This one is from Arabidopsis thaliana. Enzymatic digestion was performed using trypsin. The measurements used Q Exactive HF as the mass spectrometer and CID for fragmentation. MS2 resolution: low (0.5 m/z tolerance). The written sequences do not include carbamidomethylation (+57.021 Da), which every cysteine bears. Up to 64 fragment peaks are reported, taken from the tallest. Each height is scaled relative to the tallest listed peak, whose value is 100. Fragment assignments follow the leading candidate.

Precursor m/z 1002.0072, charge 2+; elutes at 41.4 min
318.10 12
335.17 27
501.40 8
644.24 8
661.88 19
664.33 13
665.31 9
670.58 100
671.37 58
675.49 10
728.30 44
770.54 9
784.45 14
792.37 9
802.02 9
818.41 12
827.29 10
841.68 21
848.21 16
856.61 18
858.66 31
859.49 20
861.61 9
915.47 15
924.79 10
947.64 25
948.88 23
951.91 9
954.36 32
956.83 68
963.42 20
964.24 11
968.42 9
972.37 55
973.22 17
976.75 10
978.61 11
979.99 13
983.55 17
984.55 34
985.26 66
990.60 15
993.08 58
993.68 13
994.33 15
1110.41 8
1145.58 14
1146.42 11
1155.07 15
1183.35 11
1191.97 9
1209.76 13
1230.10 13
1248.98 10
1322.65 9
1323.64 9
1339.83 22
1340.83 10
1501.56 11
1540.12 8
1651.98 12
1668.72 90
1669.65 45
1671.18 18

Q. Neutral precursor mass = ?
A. 2002.000 Da, where the mass equals 2 times (m/z − 1.00728).

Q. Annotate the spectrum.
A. 335.17: y2; 858.66: y7; 728.30: y12(2+); 856.61: y14(2+); 1145.58: b9; 770.54: b13(2+); 1668.72: b14; 784.45: y6-NH3; 1209.76: y10-NH3; 1651.98: b14-NH3; 664.33: y5 or b5; 670.58: y11(2+) or b11(2+); 1322.65: b11-NH3 or y11-NH3; 1339.83: y11 or b11; 993.08: precursor-H2O(2+); 1146.42: b9 M+1; 1669.65: b14 M+1

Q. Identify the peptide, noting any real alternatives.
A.
1. YKQEDIVLRGHSIECR 99%